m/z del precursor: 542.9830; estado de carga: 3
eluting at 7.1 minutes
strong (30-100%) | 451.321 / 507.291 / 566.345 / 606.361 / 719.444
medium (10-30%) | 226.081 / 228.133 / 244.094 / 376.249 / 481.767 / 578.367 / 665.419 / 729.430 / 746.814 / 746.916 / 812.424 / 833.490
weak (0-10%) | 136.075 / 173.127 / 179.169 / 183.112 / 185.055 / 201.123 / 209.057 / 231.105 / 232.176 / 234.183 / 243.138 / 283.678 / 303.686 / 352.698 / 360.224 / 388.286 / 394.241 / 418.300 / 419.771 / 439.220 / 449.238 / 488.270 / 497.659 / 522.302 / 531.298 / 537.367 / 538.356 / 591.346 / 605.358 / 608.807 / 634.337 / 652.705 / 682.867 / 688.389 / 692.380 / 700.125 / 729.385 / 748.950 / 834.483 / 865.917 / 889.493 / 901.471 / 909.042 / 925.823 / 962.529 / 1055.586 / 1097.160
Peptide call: [+304.2071]-AMVLNEVDK[+304.2071]
Match confidence: very strong
Elemental formula: C59[13C]14H125N13[15N]4O21S
Error: -2.2 ppm
Bond coverage: 8 of 8
Protein match: Oxysterol-binding protein-related protein 1 (OSBPL1A, Q9BXW6)
Protein's organism: Homo sapiens
Precursor neutral mass: 1625.927 Da
Cleavage: one end was not made by the enzyme
Stretches of unproven order: none
Peak labels: 226.081 = internal NE-H2O, 228.133 = internal LN, 244.094 = internal NE, 283.678 = y2++, 376.249 = b1+, 451.321 = y1+, 507.291 = b2+, 566.345 = y2+, 578.367 = a3+, 606.361 = b3+, 665.419 = y3+, 719.444 = b4+, 833.490 = b5+, 962.529 = b6+

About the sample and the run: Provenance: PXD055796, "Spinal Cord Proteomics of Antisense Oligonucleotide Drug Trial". The sample derives from Homo sapiens. Recorded for this sample: run type: fraction series; material: spinal cord tissue; extract: high-pH reversed-phase peptide fraction; fraction: 86. Peptides were generated by digestion with trypsin. Instrument: Orbitrap Astral, HCD.